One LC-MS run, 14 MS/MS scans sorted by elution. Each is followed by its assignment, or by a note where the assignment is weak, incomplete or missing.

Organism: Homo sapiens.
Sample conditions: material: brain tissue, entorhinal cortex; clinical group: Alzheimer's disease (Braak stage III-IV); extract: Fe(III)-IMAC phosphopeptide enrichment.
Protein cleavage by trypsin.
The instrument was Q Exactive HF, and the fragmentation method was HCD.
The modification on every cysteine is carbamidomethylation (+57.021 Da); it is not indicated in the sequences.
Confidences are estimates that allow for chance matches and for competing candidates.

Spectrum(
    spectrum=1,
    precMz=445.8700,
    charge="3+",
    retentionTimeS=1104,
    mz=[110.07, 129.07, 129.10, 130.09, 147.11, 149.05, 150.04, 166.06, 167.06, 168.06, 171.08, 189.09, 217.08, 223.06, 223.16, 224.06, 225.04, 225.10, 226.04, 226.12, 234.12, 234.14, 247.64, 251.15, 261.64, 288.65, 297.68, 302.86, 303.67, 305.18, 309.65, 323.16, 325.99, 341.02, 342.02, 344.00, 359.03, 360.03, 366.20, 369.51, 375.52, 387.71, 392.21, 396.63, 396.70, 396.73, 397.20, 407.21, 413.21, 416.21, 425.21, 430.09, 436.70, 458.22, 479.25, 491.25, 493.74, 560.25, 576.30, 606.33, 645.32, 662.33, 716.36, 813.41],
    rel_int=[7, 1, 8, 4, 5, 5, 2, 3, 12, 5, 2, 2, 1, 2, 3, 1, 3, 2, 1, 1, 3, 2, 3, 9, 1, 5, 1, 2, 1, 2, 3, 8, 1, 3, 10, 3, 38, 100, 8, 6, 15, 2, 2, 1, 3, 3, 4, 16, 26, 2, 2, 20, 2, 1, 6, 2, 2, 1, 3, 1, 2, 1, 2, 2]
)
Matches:
1. LHSSPAS(+79.97)PSSASK (99%)
Matched peaks:
  147.11 y1
  234.14 y2
  305.18 y3
  392.21 y4
  479.25 y5
  576.30 y6
  288.65 y6^2
  251.15 b2
  425.21 b4
  261.64 b5^2
  129.10 y1-18
  130.09 y1-17
  645.32 y7-98
  323.16 y7-98^2
  716.36 y8-98
  813.41 y9-98
  407.21 b4-18
  662.33 b7-98
  223.16 a2
  413.21 precursor-98^3
  110.07 immonium H

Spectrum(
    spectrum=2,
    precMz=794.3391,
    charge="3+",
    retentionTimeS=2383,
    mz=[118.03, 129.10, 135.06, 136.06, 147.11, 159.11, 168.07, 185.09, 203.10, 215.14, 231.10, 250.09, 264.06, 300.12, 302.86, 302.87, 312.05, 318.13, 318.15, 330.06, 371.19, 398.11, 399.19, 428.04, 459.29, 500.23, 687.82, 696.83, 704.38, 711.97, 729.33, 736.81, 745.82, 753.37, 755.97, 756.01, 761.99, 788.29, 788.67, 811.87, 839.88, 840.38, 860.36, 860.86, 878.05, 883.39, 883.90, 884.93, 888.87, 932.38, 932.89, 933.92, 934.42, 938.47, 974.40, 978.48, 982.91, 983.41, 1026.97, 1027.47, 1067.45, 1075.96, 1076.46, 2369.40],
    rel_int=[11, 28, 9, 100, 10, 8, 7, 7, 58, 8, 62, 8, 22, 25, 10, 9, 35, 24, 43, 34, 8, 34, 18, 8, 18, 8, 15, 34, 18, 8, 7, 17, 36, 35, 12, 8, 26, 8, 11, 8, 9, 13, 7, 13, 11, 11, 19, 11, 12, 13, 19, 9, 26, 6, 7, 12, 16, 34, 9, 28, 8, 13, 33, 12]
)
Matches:
1. TESVTSGPM(+15.99)SPEGS(+79.97)PSKS(+79.97)PSKK (50%)
2. TESVTSGPM(+15.99)SPEGS(+79.97)PS(+79.97)KSPSKK (15%)
3. TESVTSGPM(+15.99)S(+79.97)PEGSPSKS(+79.97)PSKK (15%)
4. another sequence or form (20%)
Matched peaks (top candidate):
  147.11 y1
  459.29 y4
  938.47 y8
  860.36 y15^2
  888.87 y16^2
  932.38 y17^2
  982.91 y18^2
  1075.96 y20^2
  231.10 b2
  318.13 b3
  129.10 y1-18
  839.88 y16-98^2
  883.39 y17-98^2
  933.92 y18-98^2
  974.40 y18-17^2
  1026.97 y20-98^2
  1067.45 y20-17^2
  300.12 b3-18
  399.19 b4-18
  500.23 b5-18
  203.10 a2
  788.67 precursor-17^3
  840.38 y16-98^2 13C
  860.86 y15^2 13C
  883.90 y17-98^2 13C
  932.89 y17^2 13C
  983.41 y18^2 13C

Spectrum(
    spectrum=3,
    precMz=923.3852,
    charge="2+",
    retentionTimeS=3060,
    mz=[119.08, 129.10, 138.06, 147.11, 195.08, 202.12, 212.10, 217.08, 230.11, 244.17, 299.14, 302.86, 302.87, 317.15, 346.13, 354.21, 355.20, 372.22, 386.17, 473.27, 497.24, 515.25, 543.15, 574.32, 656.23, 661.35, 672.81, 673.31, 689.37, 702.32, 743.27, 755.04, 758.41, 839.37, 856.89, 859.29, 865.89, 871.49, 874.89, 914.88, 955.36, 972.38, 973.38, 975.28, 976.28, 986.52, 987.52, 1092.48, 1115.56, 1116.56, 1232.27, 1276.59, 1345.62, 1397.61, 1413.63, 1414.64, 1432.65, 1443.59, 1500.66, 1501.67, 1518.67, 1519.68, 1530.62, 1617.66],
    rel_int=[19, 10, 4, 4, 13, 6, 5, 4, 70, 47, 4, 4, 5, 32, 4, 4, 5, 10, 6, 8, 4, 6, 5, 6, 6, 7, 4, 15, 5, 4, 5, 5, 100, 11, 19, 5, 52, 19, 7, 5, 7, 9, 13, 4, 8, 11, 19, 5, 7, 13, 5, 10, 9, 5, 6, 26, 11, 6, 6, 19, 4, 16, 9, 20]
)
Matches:
1. TQSSS(+79.97)CEDLPSTTQPK (85%)
2. TQSS(+79.97)SCEDLPSTTQPK (10%)
Matched peaks (top candidate):
  147.11 y1
  244.17 y2
  372.22 y3
  473.27 y4
  574.32 y5
  661.35 y6
  758.41 y7
  871.49 y8
  986.52 y9
  1115.56 y10
  230.11 b2
  317.15 b3
  975.28 b8
  129.10 y1-18
  354.21 y3-18
  355.20 y3-17
  672.81 y12-98^2
  1518.67 y14-98
  212.10 b2-18
  299.14 b3-18
  386.17 b4-18
  202.12 a2
  914.88 precursor-17^2
  515.25 internal PSTTQ

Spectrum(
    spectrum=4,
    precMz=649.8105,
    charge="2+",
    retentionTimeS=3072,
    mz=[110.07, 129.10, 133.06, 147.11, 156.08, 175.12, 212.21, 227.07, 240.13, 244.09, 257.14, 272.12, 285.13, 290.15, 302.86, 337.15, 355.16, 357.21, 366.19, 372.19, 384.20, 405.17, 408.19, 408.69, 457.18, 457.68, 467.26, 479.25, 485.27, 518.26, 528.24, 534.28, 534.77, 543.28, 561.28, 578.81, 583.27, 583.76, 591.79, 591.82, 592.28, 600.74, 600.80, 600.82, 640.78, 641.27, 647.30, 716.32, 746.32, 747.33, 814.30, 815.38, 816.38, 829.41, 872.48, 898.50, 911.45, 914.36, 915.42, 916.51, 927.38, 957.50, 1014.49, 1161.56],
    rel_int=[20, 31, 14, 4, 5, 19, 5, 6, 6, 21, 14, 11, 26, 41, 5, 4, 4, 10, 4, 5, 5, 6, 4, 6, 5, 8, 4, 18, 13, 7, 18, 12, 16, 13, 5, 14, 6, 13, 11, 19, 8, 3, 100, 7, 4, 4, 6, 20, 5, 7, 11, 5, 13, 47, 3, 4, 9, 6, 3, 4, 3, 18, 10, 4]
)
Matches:
1. HFVALSTNTT(+79.97)K (35%)
2. HFVALS(+79.97)TNTTK (30%)
3. HFVALSTNT(+79.97)TK (15%)
4. HFVALST(+79.97)NTTK (10%)
Matched peaks (top candidate):
  147.11 y1
  915.42 y8
  1014.49 y9
  1161.56 y10
  285.13 b2
  384.20 b3
  129.10 y1-18
  916.51 y9-98
  366.19 b3-18
  257.14 a2
  600.82 precursor-98^2
  110.07 immonium H

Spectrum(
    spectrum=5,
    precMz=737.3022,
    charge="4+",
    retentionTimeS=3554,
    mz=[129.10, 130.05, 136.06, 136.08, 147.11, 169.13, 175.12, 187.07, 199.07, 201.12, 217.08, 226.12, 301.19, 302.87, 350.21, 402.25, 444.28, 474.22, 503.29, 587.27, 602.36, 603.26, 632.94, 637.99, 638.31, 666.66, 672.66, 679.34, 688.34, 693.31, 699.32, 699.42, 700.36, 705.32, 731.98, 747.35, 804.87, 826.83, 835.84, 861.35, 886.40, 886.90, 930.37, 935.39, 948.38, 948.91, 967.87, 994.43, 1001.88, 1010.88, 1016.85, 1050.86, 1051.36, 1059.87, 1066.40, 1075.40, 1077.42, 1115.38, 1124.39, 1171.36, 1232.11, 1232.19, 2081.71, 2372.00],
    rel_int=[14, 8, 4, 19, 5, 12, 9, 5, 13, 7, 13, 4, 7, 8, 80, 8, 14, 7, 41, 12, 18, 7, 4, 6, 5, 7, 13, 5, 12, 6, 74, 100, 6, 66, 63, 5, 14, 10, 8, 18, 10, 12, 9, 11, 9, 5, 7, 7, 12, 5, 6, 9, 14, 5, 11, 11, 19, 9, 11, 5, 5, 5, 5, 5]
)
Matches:
1. KDEETEESEYDS(+79.97)EHENSEPVTNIR (80%)
2. KDEETEESEYDSEHENS(+79.97)EPVTNIR (20%)
Matched peaks (top candidate):
  175.12 y1
  402.25 y3
  503.29 y4
  602.36 y5
  699.42 y6
  350.21 y6^2
  935.39 y15^2
  603.26 b5
  861.35 b7
  948.38 b8
  1077.42 b9
  1059.87 b17^2
  1124.39 b18^2
  747.35 y13-98^2
  804.87 y14-98^2
  886.40 y15-98^2
  994.43 y17-98^2
  226.12 b2-18
  930.37 b8-18
  1010.88 b17-98^2
  1050.86 b17-18^2
  1051.36 b17-17^2
  1075.40 b18-98^2
  1115.38 b18-18^2
  199.07 internal ES-18
  201.12 internal VT
  217.08 internal ES
  136.08 immonium Y
  886.90 y15-98^2 13C

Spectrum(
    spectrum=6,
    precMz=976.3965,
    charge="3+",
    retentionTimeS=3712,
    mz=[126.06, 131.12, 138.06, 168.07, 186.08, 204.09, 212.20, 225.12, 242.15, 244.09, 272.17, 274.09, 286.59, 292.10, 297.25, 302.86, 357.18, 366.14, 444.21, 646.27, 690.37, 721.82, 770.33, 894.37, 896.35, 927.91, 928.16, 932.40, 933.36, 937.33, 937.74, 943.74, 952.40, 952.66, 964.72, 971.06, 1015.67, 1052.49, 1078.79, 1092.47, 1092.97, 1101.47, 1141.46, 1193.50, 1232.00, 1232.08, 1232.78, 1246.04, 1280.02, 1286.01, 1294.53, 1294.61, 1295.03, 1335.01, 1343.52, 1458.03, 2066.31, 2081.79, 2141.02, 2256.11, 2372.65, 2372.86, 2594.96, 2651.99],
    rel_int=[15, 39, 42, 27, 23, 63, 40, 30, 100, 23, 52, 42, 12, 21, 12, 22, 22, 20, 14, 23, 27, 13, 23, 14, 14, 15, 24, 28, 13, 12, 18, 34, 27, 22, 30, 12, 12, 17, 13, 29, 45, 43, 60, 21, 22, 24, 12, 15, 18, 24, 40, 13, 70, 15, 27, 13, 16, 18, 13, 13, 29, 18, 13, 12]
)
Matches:
1. LQDSSDPDTGSEEEGSSRLS(+79.97)PPHS(+79.97)PR (65%)
2. another sequence or form (35%)
Matched peaks:
  272.17 y2
  770.33 y6
  937.33 y7
  1141.46 y20^2
  1286.01 y23^2
  1343.52 y24^2
  242.15 b2
  357.18 b3
  444.21 b4
  646.27 b6
  1092.47 y20-98^2
  1193.50 y22-98^2
  1294.53 y24-98^2
  1335.01 y24-17^2
  225.12 b2-17
  943.74 precursor-98^3
  1092.97 y20-98^2 13C
  1295.03 y24-98^2 13C

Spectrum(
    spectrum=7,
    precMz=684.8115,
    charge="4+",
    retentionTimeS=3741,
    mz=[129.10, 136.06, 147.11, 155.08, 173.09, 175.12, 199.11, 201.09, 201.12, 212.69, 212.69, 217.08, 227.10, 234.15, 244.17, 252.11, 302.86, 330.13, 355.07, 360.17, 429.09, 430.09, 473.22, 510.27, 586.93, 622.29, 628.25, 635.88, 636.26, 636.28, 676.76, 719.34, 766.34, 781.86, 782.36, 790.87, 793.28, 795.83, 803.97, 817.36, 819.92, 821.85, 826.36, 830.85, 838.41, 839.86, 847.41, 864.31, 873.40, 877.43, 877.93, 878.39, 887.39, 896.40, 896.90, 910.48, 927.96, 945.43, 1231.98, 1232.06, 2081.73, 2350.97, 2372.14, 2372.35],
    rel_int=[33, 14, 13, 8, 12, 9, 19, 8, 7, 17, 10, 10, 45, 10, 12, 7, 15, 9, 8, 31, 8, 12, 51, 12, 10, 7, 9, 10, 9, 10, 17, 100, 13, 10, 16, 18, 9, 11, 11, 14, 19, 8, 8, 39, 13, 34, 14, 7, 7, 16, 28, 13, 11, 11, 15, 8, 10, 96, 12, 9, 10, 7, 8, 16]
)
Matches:
1. EAEKS(+79.97)GEATDGARPQALPEPMQESK (90%)
Matched peaks:
  147.11 y1
  234.15 y2
  622.29 y5
  719.34 y6
  360.17 y6^2
  945.43 y8
  473.22 y8^2
  819.92 y15^2
  877.43 y16^2
  927.96 y17^2
  201.09 b2
  330.13 b3
  839.86 b16^2
  896.40 b17^2
  129.10 y1-18
  793.28 b7-18
  864.31 b8-18
  790.87 b16-98^2
  830.85 b16-18^2
  847.41 b17-98^2
  887.39 b17-18^2
  173.09 a2
  199.11 internal PE-28
  217.08 internal TD
  227.10 internal PE
  877.93 y16^2 13C
  896.90 b17^2 13C

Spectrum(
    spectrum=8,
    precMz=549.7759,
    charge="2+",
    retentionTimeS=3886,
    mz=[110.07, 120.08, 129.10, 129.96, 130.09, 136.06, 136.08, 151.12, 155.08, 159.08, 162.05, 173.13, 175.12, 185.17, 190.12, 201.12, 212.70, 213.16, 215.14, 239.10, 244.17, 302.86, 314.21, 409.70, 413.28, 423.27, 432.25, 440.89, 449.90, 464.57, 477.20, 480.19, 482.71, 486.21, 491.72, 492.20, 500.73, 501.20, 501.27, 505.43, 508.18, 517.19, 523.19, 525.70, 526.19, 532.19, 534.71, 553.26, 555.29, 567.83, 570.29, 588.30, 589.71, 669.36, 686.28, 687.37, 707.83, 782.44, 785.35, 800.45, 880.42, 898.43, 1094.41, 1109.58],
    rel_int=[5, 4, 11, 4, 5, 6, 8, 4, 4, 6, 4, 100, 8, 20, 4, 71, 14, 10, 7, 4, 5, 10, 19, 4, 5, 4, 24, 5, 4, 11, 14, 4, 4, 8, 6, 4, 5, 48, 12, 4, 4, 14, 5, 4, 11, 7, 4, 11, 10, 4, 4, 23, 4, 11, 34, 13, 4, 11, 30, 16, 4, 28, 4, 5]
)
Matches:
1. SLLVSS(+79.97)PSTK (95%)
Matched peaks:
  432.25 y4
  686.28 y6
  785.35 y7
  898.43 y8
  201.12 b2
  314.21 b3
  413.28 b4
  129.10 y1-18
  130.09 y1-17
  501.27 y5-98
  588.30 y6-98
  687.37 y7-98
  800.45 y8-98
  880.42 y8-18
  173.13 a2
  185.17 internal LV-28
  213.16 internal LV

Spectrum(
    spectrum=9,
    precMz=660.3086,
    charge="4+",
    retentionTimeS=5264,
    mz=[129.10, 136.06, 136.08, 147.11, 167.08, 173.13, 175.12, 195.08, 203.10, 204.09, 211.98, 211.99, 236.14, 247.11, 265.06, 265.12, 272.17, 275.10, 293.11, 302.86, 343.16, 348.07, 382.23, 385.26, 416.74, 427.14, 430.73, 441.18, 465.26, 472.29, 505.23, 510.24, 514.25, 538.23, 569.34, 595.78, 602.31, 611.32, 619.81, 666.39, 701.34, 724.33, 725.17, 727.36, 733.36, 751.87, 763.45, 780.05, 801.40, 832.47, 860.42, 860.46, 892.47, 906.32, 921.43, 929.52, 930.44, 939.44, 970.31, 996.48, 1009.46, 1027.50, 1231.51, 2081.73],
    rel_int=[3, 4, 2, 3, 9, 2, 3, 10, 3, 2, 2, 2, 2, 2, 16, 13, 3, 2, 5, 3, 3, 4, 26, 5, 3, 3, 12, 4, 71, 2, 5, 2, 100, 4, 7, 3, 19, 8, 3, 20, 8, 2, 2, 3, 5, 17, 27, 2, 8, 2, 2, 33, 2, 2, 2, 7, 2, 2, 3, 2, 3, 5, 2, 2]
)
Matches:
1. TTGT(+79.97)PPDSSLVTYELHSRPEQDK (60%)
2. TTGTPPDSS(+79.97)LVTYELHSRPEQDK (15%)
3. TTGTPPDS(+79.97)SLVTYELHSRPEQDK (10%)
Matched peaks (top candidate):
  147.11 y1
  996.48 y8
  619.81 y10^2
  701.34 y11^2
  751.87 y12^2
  801.40 y13^2
  733.36 y19^3
  203.10 b2
  129.10 y1-18
  343.16 b4-98
  906.32 b9-18
  939.44 b10-98
  136.08 immonium Y

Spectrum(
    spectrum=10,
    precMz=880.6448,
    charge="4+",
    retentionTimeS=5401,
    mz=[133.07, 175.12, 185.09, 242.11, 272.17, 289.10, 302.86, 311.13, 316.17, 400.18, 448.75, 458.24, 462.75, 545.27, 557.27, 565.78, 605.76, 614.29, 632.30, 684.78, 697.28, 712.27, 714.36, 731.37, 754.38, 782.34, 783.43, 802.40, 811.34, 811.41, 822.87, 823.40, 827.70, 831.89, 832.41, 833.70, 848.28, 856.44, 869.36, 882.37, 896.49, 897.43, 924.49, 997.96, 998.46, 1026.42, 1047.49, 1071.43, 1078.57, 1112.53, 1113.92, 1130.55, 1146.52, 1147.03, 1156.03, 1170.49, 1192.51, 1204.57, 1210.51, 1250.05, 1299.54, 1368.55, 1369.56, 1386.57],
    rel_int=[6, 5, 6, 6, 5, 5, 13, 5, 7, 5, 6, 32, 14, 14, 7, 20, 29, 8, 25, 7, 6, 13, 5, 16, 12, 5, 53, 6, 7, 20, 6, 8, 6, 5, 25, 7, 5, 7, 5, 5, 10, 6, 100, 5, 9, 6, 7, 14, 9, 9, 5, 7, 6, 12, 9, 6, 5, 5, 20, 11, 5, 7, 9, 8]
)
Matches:
1. SAGRPDAVGLPGPGGSEDTASDVSEPSGS(+79.97)AVSSPGER (75%)
2. SAGRPDAVGLPGPGGSEDTASDVSEPS(+79.97)GSAVSSPGER (5%)
3. SAGRPDAVGLPGPGGSEDTASDVSEPSGSAVS(+79.97)SPGER (5%)
4. another sequence or form (15%)
Matched peaks (top candidate):
  175.12 y1
  458.24 y4
  545.27 y5
  632.30 y6
  731.37 y7
  802.40 y8
  1026.42 y10
  1210.51 y12
  605.76 y12^2
  754.38 b8
  811.41 b9
  924.49 b10
  462.75 b10^2
  1078.57 b12
  997.96 b22^2
  1047.49 b23^2
  614.29 y6-18
  1112.53 y12-98
  1192.51 y12-18
  1146.52 b25-18^2
  896.49 a10
  185.09 internal PS
  242.11 internal PSG
  998.46 b22^2 13C
  1147.03 b25-18^2 13C

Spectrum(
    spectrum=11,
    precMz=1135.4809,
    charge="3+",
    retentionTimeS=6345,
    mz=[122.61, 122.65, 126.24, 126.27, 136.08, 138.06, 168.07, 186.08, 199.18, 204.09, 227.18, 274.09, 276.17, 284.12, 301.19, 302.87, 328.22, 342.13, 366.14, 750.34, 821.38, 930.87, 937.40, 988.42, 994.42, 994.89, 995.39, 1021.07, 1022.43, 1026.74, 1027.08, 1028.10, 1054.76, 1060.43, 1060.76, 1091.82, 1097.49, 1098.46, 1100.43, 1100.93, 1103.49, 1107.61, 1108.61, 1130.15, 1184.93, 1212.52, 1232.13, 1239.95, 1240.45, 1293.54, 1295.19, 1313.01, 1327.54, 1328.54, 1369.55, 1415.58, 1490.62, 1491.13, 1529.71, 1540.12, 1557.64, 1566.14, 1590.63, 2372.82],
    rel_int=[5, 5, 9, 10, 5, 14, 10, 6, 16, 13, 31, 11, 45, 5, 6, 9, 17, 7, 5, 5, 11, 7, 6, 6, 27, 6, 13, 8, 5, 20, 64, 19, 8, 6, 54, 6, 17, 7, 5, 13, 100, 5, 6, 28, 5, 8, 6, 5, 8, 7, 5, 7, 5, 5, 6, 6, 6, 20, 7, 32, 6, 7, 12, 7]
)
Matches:
1. LLTPDEIKQS(+79.97)PDEFCHSDFEDASQGSDTR (85%)
2. another sequence or form (15%)
Matched peaks:
  276.17 y2
  750.34 y7
  821.38 y8
  1212.52 y11
  1327.54 y12
  1100.43 y19^2
  227.18 b2
  328.22 b3
  1107.61 b10-98
  199.18 a2
  1100.93 y19^2 13C
  1108.61 b10-98 13C
  1328.54 y12 13C

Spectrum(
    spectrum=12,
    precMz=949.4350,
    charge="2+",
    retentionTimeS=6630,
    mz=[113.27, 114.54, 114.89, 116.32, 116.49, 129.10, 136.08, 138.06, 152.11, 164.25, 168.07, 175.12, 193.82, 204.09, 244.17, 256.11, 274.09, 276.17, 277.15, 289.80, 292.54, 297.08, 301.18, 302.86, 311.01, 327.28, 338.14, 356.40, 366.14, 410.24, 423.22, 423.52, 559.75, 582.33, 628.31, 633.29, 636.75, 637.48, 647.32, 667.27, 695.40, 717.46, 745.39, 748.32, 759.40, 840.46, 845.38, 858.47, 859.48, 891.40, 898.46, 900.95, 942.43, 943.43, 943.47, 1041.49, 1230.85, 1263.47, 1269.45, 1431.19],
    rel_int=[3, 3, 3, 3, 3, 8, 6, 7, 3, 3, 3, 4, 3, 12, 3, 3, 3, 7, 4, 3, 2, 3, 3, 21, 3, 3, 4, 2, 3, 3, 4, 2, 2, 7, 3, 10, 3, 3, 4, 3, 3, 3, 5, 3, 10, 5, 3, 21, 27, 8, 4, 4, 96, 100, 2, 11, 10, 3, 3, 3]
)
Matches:
1. YLTAS(+79.97)QLVPPDNQDTR (65%)
2. YLT(+79.97)ASQLVPPDNQDTR (35%)
Matched peaks (top candidate):
  175.12 y1
  276.17 y2
  633.29 y5
  748.32 y6
  845.38 y7
  942.43 y8
  1041.49 y9
  277.15 b2
  759.40 b7-98
  858.47 b8-98
  667.27 internal PPDNQD
  136.08 immonium Y
  943.43 y8 13C

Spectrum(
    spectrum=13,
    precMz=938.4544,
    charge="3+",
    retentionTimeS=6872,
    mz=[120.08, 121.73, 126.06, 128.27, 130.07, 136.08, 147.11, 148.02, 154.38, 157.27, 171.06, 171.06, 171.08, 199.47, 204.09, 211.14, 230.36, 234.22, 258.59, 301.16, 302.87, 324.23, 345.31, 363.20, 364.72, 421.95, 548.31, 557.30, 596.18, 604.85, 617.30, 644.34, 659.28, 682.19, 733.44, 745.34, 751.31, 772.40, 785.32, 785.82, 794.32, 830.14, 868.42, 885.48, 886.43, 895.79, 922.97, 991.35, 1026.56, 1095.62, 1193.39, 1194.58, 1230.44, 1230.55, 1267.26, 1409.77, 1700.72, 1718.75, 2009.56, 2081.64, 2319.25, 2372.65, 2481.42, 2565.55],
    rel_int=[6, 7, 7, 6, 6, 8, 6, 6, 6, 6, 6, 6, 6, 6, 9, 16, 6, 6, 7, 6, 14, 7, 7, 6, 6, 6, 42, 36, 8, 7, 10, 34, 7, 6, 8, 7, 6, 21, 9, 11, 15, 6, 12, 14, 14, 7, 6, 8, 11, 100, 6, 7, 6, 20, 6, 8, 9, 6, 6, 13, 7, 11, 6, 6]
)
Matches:
1. NSQPHS(+79.97)PTSSLTSGGSLPLLQSPPSTR (60%)
2. NS(+79.97)QPHSPTSSLTSGGSLPLLQSPPSTR (10%)
3. NSQPHSPTSS(+79.97)LTSGGSLPLLQSPPSTR (5%)
4. another sequence or form (25%)
Matched peaks (top candidate):
  363.20 y3
  557.30 y5
  644.34 y6
  772.40 y7
  885.48 y8
  1095.62 y10
  548.31 y10^2
  604.85 y11^2
  1409.77 y14
  659.28 b12^2
  1718.75 b17
  794.32 b16-18^2
  1700.72 b17-18
  211.14 internal LP
  324.23 internal LPL

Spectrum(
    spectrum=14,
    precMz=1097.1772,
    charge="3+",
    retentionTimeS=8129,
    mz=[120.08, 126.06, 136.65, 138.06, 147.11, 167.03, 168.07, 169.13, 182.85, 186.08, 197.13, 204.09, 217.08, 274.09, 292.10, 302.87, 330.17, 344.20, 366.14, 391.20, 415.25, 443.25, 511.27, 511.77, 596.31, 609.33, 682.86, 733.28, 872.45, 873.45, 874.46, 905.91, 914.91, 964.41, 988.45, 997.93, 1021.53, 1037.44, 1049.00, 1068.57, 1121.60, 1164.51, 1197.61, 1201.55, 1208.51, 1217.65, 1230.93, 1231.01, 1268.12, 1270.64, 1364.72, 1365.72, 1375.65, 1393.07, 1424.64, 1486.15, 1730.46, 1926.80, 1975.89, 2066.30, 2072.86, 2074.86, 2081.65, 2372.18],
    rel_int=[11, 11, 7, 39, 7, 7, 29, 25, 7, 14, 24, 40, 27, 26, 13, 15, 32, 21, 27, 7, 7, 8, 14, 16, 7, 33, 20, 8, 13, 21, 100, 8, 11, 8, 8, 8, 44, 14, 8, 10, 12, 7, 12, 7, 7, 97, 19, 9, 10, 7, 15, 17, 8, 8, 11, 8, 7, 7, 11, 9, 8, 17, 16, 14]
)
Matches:
1. SELISEGRPVETDS(+79.97)ESEFPVFPTALTSER (50%)
2. SELISEGRPVET(+79.97)DSESEFPVFPTALTSER (20%)
3. SELISEGRPVETDSES(+79.97)EFPVFPTALTSER (15%)
Matched peaks (top candidate):
  391.20 y3
  874.46 y8
  1021.53 y9
  511.27 y9^2
  1217.65 y11
  609.33 y11^2
  1364.72 y12
  682.86 y12^2
  217.08 b2
  330.17 b3
  443.25 b4
  872.45 b8
  1068.57 b10
  1197.61 b11
  2072.86 b18
  415.25 a4
  169.13 internal PV-28
  197.13 internal PV
  344.20 internal FPV
  120.08 immonium F
  511.77 y9^2 13C
  1365.72 y12 13C